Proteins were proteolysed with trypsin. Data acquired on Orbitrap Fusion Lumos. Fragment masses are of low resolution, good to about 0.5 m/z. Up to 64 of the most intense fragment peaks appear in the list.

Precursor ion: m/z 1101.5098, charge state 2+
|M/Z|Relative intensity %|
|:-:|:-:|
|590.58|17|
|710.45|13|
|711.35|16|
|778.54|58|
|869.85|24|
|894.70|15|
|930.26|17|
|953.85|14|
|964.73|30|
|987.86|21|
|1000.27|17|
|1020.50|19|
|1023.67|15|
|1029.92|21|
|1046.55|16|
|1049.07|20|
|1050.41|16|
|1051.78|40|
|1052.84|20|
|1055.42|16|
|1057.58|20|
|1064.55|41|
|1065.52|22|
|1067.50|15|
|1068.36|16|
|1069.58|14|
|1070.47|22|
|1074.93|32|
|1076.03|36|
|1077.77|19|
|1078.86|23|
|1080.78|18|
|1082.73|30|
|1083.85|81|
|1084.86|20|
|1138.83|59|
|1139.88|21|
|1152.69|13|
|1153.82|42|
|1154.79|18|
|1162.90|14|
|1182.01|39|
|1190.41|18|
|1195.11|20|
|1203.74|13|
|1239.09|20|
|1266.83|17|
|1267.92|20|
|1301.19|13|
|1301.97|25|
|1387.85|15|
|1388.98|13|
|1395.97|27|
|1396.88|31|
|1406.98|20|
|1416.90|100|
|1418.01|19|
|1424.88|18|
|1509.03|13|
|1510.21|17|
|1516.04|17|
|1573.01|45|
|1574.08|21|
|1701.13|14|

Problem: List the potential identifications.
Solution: IDWSQGVDYSSWSTTNTVR
Match probability: 99%
Other candidates: none in contention

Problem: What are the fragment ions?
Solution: 590.58 (y5), 778.54 (y7 +ST), 964.73 (y8 +W), 1051.78 (y9 +S), 1138.83 (y10 +S), 1301.97 (y11 +Y), 1416.90 (y12 +D), 1516.04 (y13 +V), 1573.01 (y14 +G), 1701.13 (y15 +Q), 894.70 (y16(2+) +S), 987.86 (y17(2+) +W), 1064.55 (b9), 1424.88 (b12 +SSW), 1052.84 (y9 M+1), 1065.52 (b9 M+1), 1139.88 (y10 M+1), 1418.01 (y12 M+1), 1574.08 (y14 M+1)